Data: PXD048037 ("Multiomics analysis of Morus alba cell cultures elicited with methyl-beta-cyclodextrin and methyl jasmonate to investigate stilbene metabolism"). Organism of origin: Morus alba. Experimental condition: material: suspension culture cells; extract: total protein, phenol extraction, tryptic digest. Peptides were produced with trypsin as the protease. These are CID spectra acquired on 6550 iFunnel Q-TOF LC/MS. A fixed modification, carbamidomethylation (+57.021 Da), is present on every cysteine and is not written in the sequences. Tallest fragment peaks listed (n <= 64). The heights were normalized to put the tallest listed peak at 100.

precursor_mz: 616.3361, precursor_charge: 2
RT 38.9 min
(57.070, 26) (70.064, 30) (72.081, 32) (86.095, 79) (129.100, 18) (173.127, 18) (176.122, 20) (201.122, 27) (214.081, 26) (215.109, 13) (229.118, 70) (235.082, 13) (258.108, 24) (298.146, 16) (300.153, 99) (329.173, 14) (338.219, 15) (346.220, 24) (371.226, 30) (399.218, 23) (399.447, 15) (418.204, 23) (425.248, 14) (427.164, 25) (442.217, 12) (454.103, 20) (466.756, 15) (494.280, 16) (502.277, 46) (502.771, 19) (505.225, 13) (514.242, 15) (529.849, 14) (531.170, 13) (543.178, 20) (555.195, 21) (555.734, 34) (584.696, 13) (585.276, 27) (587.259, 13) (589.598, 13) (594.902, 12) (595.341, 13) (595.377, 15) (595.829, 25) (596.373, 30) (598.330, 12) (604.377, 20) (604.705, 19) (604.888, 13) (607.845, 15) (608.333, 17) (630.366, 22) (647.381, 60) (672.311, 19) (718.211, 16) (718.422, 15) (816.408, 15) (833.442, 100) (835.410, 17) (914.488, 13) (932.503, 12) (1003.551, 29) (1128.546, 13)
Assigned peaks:
346.220	y2
647.381	y5
718.422	y6
833.442	y7
932.503	y8
466.756	y8^2
1003.551	y9
502.277	y9^2
229.118	b2
300.153	b3
399.218	b4
514.242	b5
585.276	b6
672.311	b7
630.366	y5-NH3
816.408	y7-NH3
914.488	y8-H2O
201.122	a2
371.226	a4
72.081	imm. V
86.095	imm. L/I
Peptide call: IDAVDASTIK[Carbamyl]R 65%; else another sequence or form 35%